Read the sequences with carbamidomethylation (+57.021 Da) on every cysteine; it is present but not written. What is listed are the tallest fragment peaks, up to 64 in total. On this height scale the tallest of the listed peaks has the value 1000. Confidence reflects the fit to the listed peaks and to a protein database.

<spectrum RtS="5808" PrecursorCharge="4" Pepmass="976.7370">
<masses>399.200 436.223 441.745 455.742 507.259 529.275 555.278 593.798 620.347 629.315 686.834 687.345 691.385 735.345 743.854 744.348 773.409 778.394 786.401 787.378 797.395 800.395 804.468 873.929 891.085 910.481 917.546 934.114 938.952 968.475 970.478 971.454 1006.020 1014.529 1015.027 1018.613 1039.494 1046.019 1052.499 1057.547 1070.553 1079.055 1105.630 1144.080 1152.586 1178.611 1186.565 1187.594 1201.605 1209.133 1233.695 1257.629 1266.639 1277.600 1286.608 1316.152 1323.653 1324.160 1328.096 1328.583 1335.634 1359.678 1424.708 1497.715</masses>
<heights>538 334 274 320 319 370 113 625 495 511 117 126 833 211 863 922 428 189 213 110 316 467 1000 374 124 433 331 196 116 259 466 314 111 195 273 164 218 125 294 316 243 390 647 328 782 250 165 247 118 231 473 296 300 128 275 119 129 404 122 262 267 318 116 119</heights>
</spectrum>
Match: YGVKPHDIFEANDLFENTNHTQVQSTLLALASMAK with an M+1 precursor
Confidence: probable, 90%
Elemental formula: C173H268N46O55S; Calculated monoisotopic mass: 3901.9309 Da; Order not fixed by the main ion series: Y1-D7, N17-V23, S25-T26, S32-K35
Peak labels:
399.20	b7^2+
436.22	y4
455.74	b8^2+
507.26	y5
529.28	b9^2+
593.80	b10^2+
620.35	y6
629.32	b11^2+
691.39	y7
735.35	b13-NH3^2+
743.85	b13^2+
797.40	b7
800.40	b14^2+
804.47	y8
873.93	b15^2+
910.48	b8
917.55	y9
1006.02	y19-NH3^2+
1014.53	y19^2+
1015.03	y19^2+ iso1
1057.55	b9
1070.55	y20-NH3^2+
1079.06	y20^2+
1105.63	y11
1144.08	y21-NH3^2+
1152.59	y21^2+
1209.13	y22^2+
1233.70	y12
1257.63	b11
1266.64	y23^2+
1277.60	b22-NH3^2+
1323.65	y24^2+
1324.16	y24^2+ iso1
1335.63	b23^2+

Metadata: Sample from Homo sapiens. Proteins were proteolysed with trypsin. These are HCD spectra.